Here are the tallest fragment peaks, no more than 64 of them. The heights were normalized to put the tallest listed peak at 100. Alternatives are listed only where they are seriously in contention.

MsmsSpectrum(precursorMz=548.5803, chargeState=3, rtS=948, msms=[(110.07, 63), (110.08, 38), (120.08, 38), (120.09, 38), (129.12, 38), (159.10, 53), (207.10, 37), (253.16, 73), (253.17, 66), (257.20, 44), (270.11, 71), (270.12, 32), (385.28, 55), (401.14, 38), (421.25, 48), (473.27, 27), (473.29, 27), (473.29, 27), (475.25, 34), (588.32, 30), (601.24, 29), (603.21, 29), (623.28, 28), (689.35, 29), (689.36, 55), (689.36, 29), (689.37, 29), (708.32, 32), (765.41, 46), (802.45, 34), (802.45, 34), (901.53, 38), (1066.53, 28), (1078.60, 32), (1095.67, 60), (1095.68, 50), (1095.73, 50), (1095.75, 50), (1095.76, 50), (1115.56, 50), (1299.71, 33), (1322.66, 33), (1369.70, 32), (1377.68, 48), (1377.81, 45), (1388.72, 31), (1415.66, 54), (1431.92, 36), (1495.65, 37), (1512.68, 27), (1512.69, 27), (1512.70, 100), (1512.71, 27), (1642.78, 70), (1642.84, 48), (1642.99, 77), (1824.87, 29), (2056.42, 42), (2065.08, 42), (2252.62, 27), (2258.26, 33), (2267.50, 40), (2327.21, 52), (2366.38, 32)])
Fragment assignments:
| m/z | ion |
|---|---|
| 401.14 | b4 |
| 603.21 | y5 |
| 708.32 | y12²⁺ |
| 1415.66 | y12 |
| 1495.65 | y13-NH3 |
| 1512.69 | y13 |
Peptide call: MPGDIKNWVDAHM[Oxidation]N
Probability correct: 0.90
PTMs: oxidation on M13
Share of listed intensity explained: 8%
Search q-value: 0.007
Source protein: Exostosin-2 (EXT2, Q93063)
Position in protein: 612-625

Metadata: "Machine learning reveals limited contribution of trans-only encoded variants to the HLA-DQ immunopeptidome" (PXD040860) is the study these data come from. This one is from Homo sapiens. The sample: run type: fraction series; strain: IHW09004; material: HLA-homozygous B lymphoblastoid cells; medium: RPMI with 15% fetal bovine serum and sodium pyruvate; extract: HLA-DQ-bound peptides (SPVL3 antibody affinity eluate); fraction: RP-HPLC fraction 23. Digestion enzyme: none used. The mass spectrometer was TripleTOF 5600.